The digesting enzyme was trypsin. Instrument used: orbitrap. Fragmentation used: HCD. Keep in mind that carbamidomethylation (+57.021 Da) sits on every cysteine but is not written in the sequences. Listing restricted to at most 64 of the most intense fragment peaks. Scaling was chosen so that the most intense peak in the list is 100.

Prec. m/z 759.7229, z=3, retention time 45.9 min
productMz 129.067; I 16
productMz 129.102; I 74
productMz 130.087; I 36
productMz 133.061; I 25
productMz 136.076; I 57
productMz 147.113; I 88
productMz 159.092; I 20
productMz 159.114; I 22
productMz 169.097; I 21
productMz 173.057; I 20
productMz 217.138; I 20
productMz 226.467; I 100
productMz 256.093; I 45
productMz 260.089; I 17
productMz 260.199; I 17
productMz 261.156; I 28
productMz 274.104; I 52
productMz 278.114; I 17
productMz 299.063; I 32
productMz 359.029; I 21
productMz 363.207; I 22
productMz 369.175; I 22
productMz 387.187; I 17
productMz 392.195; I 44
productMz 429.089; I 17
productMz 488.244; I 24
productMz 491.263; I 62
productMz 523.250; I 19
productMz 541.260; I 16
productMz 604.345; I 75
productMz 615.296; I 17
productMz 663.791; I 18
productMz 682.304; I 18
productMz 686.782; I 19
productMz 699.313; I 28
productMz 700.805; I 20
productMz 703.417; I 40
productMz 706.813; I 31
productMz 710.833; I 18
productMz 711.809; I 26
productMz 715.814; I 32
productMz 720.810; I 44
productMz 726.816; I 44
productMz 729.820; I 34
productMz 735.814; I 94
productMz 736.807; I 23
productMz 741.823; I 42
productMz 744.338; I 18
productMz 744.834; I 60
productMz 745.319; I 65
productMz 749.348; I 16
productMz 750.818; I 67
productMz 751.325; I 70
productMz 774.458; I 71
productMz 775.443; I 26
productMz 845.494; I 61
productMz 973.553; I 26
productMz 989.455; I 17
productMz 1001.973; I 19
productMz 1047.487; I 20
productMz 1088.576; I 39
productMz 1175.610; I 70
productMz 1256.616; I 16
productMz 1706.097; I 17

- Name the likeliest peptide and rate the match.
  DGTITAGSASQISDGAAAVIVMNK
Estimated confidence: 0.90

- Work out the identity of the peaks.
  m/z 147.113: y(1) +K
m/z 261.156: y(2) +N
m/z 392.195: y(3) +M
m/z 491.263: y(4) +V
m/z 604.345: y(5) +I
m/z 703.417: y(6) +V
m/z 774.458: y(7) +A
m/z 845.494: y(8) +A
m/z 973.553: y(10) +GA
m/z 1088.576: y(11) +D
m/z 1175.610: y(12) +S
m/z 173.057: b(2) +DG
m/z 274.104: b(3) +T
m/z 387.187: b(4) +I
m/z 989.455: b(11)
m/z 129.102: y(1)-H2O
m/z 130.087: y(1)-NH3
m/z 256.093: b(3)-H2O
m/z 369.175: b(4)-H2O
m/z 541.260: b(6)-H2O
m/z 260.089: int(SDG)

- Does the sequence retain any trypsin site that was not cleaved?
  Count: 0.

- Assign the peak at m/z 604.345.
  m/z: 604.345 | Ion: y(5) | Description: the last 5 residues (IVMNK), charge 1+

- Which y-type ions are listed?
  y1, y2, y3, y4, y5, y6, y7, y8, y10, y11 and y12.

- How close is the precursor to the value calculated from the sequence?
  Compared with the calculated m/z (759.7179), the error amounts to +6.6 ppm.